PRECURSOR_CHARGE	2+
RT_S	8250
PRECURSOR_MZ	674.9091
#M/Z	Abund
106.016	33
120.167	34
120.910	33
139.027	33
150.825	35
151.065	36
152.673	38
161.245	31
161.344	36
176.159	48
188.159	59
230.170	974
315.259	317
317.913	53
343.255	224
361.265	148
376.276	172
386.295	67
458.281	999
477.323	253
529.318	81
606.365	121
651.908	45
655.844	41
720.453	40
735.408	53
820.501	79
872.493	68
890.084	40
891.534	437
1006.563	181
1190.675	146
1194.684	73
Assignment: [+229.1629]-IN[+0.9840]ATLETK[+229.1629]
Est. probability: 99%
Could also be: none close
Monoisotopic mass: 1347.8015 Da | Mass error: +1.6 ppm | Share of listed intensity explained: 78% | Bond coverage: 6 of 7 | Neutral mass: 1347.804 Da
Peak labels: 230.17 = whole tag | 315.26 = a1 | 343.26 = b1 | 376.28 = y1 | 458.28 = b2 | 477.32 = y2 | 529.32 = b3 | 606.37 = y3 | 820.50 = y5 | 872.49 = b6 | 891.53 = y6 | 1006.56 = y7

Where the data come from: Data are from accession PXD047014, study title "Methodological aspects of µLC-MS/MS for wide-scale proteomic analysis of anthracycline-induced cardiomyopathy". Sample species: Oryctolagus cuniculus. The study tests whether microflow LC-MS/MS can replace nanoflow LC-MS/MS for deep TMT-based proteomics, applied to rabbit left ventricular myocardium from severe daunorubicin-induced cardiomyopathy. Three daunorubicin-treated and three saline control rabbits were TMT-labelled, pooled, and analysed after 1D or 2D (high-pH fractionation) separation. The sample: strain: New Zealand White; material: left ventricular myocardium; tmt channels: daunorubicin-treated and saline control, 3 animals each. Protein digestion was performed with trypsin. Instrument = Q Exactive; fragmentation = HCD.